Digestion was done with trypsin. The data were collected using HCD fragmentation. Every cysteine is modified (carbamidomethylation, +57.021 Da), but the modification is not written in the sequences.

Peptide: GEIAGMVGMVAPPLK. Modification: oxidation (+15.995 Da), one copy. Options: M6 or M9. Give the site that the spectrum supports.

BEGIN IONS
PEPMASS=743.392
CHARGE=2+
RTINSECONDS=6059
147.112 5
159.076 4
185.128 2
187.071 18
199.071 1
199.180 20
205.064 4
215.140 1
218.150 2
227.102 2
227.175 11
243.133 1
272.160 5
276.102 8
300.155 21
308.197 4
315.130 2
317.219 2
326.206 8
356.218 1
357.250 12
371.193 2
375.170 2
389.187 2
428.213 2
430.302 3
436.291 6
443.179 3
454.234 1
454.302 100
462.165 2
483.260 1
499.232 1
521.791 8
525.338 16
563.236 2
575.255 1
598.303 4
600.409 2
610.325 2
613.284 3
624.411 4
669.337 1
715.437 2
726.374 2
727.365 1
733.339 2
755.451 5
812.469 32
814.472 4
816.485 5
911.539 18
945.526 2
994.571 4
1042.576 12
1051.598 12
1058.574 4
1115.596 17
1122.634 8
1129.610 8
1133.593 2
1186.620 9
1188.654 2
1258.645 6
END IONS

GEIAGM(+15.99)VGMVAPPLK, modified at M6. It is M6, and not M9, that fits y7 at 755.451, y8 at 812.469 and y9 at 911.539.

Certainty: 99%
Fragment assignments: y4 454.302, y8 812.469, b3 300.155, b2 187.071, y9 911.539, y11 1115.596, y5 525.338, y11-CH4SO 1051.598, y3 357.250, y12 1186.620, int(AGM(+15.99)) 276.102, y12-CH4SO 1122.634, y4-H2O 436.291, y7 755.451, a3 272.160, y1 147.112, a2 159.076, y10-CH4SO 994.571, y10 1058.574, int(GM(+15.99)) 205.064, y6 624.411, int(PPL) 308.197, int(AGM(+15.99)V) 375.170, b5 428.213, int(IAGM(+15.99)) 389.187, b4 371.193, int(IA) 185.128, int(EI-CO) 215.140, b6 575.255, int(EI) 243.133
Probably co-isolated: LIESPETDGLIVAK (2+), giving y2 218.150, b2 227.175, y3 317.219, b3 356.218, y4 430.302, y6 600.409, y7 715.437, y8 816.485, y9 945.526, y10 1042.576, y11 1129.610, y12 1258.645